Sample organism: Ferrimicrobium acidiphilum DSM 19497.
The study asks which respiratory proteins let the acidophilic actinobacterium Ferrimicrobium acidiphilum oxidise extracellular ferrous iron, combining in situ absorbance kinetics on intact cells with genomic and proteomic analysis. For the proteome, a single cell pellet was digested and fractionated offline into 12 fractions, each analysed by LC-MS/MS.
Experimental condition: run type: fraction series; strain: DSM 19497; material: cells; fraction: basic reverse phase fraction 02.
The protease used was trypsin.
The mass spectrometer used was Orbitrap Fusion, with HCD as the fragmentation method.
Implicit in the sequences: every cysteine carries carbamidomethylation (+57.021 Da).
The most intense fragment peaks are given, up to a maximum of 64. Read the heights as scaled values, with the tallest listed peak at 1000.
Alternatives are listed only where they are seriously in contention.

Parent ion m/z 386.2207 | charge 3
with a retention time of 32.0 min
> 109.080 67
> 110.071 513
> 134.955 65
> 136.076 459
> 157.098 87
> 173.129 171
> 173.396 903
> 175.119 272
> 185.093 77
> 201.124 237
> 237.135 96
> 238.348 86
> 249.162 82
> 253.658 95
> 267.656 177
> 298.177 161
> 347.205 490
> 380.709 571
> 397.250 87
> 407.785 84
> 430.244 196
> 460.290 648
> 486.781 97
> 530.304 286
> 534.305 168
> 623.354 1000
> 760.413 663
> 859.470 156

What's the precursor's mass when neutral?
1155.640 Da [(m/z − 1.00728) × 3].

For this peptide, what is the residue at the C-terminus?
R (arginine).

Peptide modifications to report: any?
Negative.

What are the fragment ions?
110.071 [immonium H]; 136.076 [immonium Y]; 157.098 [a2]; 173.129 [int SL-CO]; 175.119 [y1]; 185.093 [b2]; 201.124 [int SL]; 237.135 [int VH]; 267.656 [b5++]; 298.177 [b3]; 347.205 [y3]; 380.709 [y6++]; 397.250 [b4]; 430.244 [y7++]; 460.290 [y4]; 530.304 [y9++]; 534.305 [b5]; 623.354 [y5]; 760.413 [y6]

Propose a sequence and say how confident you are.
1) PSLVHYIATR [0.99]

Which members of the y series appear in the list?
y1, y3, y4, y5, y6, y7 and y9.

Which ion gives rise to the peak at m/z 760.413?
The annotation at m/z 760.413 is y6, which stands for the last 6 residues (HYIATR), charge 1+.

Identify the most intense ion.
mz=623.354; ion=y5; description=the last 5 residues (YIATR), charge 1+

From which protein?
Quinone oxidoreductase 1 (qorA, A0A0D8FQQ3), residues 257 to 266.